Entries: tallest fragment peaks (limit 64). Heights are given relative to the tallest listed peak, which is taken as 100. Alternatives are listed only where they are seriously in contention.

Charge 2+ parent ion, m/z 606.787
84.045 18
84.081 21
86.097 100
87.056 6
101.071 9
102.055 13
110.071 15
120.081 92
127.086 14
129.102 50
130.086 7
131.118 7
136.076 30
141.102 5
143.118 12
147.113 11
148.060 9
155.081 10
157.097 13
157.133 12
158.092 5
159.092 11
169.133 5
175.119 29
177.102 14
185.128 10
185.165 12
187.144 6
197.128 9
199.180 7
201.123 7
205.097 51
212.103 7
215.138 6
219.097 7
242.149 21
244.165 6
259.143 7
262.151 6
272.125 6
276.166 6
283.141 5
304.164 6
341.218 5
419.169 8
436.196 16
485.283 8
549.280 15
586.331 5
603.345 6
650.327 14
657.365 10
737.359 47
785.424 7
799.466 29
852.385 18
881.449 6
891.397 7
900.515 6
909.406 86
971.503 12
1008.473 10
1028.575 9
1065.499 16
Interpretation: FGVGDSTIC[Carbamidomethyl]TR (prob. 99%)
Modifications: carbamidomethylation on C9; Bond coverage: 10 of 10; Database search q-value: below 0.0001; Protein match: Cell surface protein (PTTT1_LOCUS20250, A0A8J9T4P2); Location: 324-334; Residues the ladder does not order: none
Explained peaks: imm(L/I) at 86.097, imm(F) at 120.081, int(GV-CO) at 129.102, int(GV) at 157.097, y1-NH3 at 158.092, y1 at 175.119, a2 at 177.102, int(TI-CO) at 187.144, int(TI-H2O) at 197.128, b2 at 205.097, int(TI) at 215.138, y2-NH3 at 259.143, int(VGD) at 272.125, y2 at 276.166, b3 at 304.164, y3-NH3 at 419.169, y3 at 436.196, y4 at 549.280, y5 at 650.327, y6 at 737.359, y7 at 852.385, y8-H2O at 891.397, y8 at 909.406, y9 at 1008.473, y10 at 1065.499

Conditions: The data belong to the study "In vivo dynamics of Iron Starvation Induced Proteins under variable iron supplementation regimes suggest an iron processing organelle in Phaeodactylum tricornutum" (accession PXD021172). Origin (species): Phaeodactylum tricornutum. Sample details: material: cells. Digested with trypsin. What were the spectra measured on? Q Exactive Plus.